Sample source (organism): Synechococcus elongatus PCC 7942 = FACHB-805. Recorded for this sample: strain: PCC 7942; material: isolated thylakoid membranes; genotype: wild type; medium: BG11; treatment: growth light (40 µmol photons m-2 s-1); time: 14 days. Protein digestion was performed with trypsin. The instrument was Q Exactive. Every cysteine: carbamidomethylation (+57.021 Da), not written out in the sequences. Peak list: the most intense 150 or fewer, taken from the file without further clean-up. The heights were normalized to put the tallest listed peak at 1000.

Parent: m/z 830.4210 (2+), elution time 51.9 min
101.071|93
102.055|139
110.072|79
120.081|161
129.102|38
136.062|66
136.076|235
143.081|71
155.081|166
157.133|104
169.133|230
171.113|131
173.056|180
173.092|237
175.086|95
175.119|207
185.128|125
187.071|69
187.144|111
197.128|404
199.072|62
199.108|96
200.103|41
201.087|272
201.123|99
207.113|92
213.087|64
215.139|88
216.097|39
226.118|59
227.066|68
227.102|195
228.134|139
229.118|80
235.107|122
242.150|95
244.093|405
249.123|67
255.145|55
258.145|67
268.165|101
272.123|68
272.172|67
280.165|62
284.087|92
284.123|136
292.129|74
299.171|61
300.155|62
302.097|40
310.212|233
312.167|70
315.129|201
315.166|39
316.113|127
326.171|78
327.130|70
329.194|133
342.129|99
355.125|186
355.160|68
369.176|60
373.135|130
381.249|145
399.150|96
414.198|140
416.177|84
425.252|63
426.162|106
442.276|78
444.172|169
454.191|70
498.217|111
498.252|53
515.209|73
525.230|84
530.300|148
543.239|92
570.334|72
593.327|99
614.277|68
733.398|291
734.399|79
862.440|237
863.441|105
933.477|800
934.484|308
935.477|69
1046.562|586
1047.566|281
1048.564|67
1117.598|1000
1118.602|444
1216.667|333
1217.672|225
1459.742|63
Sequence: AEDGAVAIAEYQIGPR
Confidence: 0.99
PTMs: none | Formula: C72H114N20O25 | Calculated monoisotopic mass: 1658.8264 Da | Error: +0.6 ppm | Intensity explained: 66% | Backbone bonds with an ion: 14 of 15 | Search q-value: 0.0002 | Source protein: N-acetylmuramic acid 6-phosphate etherase (murQ, O33701) | Protein positions: 122-137 | Measured neutral mass: 1658.827 Da | Order not shown by the fragments: A1-E2
Assignments: y10 (1117.598), y8 (933.477), y9 (1046.562), y10 iso1 (1118.602), DGA internal (244.093), y11 (1216.667), y8 iso1 (934.484), y6 (733.398), y9 iso1 (1047.566), b2 (201.087), y7 (862.440), a2 (173.092), Imm-Y (136.076), y11 iso1 (1217.672), y1 (175.119), b4-H2O (355.125), DG internal (173.056), b5 (444.172), GP internal (155.081), GAV internal (228.134), Imm-E (102.055), y3 (329.194), AV internal (171.113), b4 (373.135), b3 (316.113), AI internal (185.128), b5-H2O (426.162), y7 iso1 (863.441), AI-CO internal (157.133), IGP internal (268.165), QI internal (242.150), Imm-Q (101.071), b6 (543.239), EDG-H2O internal (284.087), a5 (416.177), b6-H2O (525.230), y6 iso1 (734.399), y4 (442.276), YQ internal (292.129), y5 (570.334), y3-NH3 (312.167), b7 (614.277), y2 (272.172), y9 iso2 (1048.564), y4-NH3 (425.252), y14 (1459.742), QIG internal (299.171), y2-NH3 (255.145), EDG internal (302.097)